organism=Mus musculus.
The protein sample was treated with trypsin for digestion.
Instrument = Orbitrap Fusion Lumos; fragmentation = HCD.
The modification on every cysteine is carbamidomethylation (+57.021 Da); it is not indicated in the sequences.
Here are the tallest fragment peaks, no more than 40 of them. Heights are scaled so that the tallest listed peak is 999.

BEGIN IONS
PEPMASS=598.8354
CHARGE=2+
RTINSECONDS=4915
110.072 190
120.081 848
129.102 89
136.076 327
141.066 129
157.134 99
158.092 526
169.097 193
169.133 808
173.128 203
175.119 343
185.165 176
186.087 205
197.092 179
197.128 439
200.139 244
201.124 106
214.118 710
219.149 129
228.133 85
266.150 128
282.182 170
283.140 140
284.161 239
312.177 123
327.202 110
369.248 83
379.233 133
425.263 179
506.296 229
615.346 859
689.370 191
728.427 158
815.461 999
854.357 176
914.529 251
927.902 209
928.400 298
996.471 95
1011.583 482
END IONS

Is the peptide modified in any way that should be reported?
No reportable modification.

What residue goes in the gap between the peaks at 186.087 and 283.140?
That is a gap of 97.053, so it matches proline (P) (residue mass 97.053).

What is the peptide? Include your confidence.
NAPVSLPELTR
Assignment confidence: firm

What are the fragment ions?
175.119 is y1 +R | 615.346 is y5 | 728.427 is y6 +L | 815.461 is y7 +S | 914.529 is y8 +V | 1011.583 is y9 +P | 506.296 is y9(2+) | 186.087 is b2 +NA | 283.140 is b3 +P | 158.092 is a2 | 266.150 is internal-PVS-H2O | 284.161 is internal-PVS

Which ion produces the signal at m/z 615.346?
m/z 615.346 is y5: the last 5 residues (PELTR), charge 1+.

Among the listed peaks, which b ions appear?
b2 and b3.

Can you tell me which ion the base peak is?
m/z 815.461 = y7; the last 7 residues (SLPELTR), charge 1+.

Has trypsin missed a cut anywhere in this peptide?
Zero missed sites.